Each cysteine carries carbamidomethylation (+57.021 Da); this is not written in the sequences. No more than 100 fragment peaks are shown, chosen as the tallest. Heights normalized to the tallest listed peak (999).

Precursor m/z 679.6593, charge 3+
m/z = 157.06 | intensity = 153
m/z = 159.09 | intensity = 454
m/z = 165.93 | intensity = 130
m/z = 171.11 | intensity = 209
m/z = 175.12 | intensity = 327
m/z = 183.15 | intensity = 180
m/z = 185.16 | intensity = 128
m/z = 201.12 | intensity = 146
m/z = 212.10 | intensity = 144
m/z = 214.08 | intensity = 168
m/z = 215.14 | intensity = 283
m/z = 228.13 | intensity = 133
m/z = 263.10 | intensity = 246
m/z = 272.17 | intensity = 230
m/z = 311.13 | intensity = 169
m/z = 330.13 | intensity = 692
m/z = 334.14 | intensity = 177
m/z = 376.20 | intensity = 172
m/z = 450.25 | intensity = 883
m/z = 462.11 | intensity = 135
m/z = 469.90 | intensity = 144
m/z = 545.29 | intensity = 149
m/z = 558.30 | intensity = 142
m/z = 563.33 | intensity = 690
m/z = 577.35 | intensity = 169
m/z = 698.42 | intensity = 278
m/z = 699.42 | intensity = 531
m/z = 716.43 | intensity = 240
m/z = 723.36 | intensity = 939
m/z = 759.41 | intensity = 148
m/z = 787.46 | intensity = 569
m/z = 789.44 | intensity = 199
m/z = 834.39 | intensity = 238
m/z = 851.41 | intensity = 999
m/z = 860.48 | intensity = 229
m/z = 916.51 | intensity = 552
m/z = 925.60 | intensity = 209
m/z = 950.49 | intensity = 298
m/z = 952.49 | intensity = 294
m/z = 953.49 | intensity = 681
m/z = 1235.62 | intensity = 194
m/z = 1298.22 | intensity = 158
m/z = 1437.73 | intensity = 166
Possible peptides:
1. GSSAAAEEVDGLVQCLGAFR - 90%
Molecular formula: C85H137N25O31S | Precursor mass error: -3.5 ppm | Matched intensity: 42% | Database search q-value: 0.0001 | Measured neutral mass: 2035.956 Da | Residues whose order the peaks leave open: G1-V9, D10-L12, G17-F19
Peaks accounted for:
- 175.12: y(1)
- 214.08: b(3)-H2O
- 330.13: int. AEE
- 376.20: y(3)-NH3
- 450.25: y(4)
- 563.33: y(5)
- 723.36: y(6)
- 834.39: y(7)-NH3
- 851.41: y(7)
- 950.49: y(8)
- 1235.62: y(11)

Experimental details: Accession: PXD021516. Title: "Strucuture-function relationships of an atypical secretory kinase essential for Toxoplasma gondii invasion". Taxonomy: Toxoplasma gondii GT1. Digestion protease: trypsin. Spectrometer: Q Exactive Plus.